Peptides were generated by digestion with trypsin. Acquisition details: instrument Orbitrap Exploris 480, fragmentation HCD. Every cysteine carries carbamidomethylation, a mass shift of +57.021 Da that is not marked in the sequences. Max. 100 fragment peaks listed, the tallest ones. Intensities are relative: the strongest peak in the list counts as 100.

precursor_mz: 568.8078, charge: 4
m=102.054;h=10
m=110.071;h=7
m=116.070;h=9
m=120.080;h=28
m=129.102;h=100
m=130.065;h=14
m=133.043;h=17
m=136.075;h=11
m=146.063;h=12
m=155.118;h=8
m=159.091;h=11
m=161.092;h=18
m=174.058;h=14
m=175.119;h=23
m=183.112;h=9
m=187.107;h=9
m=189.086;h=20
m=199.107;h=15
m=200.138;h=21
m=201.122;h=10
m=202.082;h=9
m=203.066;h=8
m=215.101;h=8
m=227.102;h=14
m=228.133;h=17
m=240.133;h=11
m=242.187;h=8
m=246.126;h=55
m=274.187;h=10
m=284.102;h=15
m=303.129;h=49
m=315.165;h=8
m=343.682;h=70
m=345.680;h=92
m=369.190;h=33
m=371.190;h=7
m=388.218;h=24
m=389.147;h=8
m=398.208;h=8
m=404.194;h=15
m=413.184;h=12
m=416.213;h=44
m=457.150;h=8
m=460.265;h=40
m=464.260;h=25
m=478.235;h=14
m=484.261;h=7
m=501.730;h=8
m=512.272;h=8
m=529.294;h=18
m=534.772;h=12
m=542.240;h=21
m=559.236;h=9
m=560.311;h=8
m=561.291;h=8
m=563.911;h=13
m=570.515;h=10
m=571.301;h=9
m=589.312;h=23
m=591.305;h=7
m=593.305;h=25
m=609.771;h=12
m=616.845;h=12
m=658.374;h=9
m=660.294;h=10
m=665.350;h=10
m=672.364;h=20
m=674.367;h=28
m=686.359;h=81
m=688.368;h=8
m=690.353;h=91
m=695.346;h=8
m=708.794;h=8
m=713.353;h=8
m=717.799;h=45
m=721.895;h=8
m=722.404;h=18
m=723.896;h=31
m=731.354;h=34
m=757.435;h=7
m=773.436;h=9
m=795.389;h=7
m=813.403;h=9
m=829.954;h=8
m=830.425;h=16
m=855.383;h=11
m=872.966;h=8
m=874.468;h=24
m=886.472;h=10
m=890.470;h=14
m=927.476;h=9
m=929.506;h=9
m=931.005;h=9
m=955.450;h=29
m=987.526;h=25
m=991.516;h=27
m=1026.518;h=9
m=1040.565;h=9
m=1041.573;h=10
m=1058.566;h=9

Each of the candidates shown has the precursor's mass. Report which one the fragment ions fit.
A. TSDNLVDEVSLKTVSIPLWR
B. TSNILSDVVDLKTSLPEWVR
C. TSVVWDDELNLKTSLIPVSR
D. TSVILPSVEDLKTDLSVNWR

TSNILSDVVDLKTSLPEWVR, labeled B. Matched b and y ions per candidate: 2 for A, 17 for B, 2 for C and 2 for D.

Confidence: 0.99
Peak identities:
175.119 y1
274.187 y2
460.265 y3
589.312 y4
686.359 y5
343.682 y5^2+
886.472 y7
987.526 y8
672.364 y11^2+
721.895 y12^2+
189.086 b2
303.129 b3
416.213 b4
529.294 b5
731.354 b7
830.425 b8
929.506 b9
571.301 y4-H2O
398.208 b4-H2O
512.272 b5-NH3
713.353 b7-H2O
813.403 b8-NH3
1026.518 b10-H2O
991.516 b18-NH3^2+
1040.565 b19-H2O^2+
161.092 a2
388.218 a4
315.165 int SNI
413.184 int PEW
102.054 immonium E
159.091 immonium W